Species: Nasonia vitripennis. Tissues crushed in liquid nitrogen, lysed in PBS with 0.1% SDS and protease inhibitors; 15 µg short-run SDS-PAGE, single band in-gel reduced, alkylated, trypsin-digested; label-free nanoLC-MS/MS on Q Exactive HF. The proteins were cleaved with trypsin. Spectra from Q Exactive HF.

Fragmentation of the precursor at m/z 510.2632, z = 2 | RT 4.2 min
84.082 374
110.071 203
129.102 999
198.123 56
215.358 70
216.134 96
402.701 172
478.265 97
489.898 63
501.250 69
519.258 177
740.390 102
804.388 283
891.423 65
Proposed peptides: {"KSPSTPQM[+15.9949]K": 0.90}
PTMs: oxidation on M8 | Elemental formula: C42H74N12O15S | Precursor error: +0.1 ppm | Backbone bonds with an ion: 3 of 8 | Taxon: Nasonia vitripennis | Measured neutral mass: 1018.512 Da
Fragment annotation: y4 519.258, y7 804.388, y7^2+ 402.701, y8 891.423, b2 216.134, y1-H2O 129.102, y4-H2O 501.250, y7-CH4SO 740.390, b2-H2O 198.123, precursor-CH4SO^2+ 478.265, Imm-K-NH3 84.082